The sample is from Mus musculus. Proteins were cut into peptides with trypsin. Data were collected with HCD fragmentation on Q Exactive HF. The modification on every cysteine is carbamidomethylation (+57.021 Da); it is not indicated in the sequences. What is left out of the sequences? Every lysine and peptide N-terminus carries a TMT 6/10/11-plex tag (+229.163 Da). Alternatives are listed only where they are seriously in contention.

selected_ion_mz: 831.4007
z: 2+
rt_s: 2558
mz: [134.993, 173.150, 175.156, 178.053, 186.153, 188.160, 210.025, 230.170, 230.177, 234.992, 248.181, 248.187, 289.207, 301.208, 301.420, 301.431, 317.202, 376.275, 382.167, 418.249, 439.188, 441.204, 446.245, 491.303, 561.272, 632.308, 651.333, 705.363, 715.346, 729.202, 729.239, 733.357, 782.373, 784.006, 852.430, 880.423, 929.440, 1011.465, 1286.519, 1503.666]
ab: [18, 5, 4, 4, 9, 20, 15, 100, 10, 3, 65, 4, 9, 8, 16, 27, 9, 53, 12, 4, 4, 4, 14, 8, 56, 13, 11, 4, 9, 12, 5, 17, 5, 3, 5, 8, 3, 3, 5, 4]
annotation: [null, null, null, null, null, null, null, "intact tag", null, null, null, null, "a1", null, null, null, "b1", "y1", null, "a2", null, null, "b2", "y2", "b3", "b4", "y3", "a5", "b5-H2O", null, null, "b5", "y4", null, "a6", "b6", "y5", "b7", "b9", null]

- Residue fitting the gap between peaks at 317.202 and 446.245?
  With a residue mass of 129.043, glutamate (E) matches the gap of 129.043.

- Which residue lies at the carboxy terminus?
  K, that is, lysine.

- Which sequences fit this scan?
  1. SEDATFMCDK	firm

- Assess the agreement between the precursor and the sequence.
  Referenced to the computed m/z of 831.3994, the error is +1.6 ppm.

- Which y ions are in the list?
  y1, y2, y3, y4 and y5.

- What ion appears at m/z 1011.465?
  The signal at m/z 1011.465 is annotated b7: the first 7 residues (SEDATFM), charge 1+.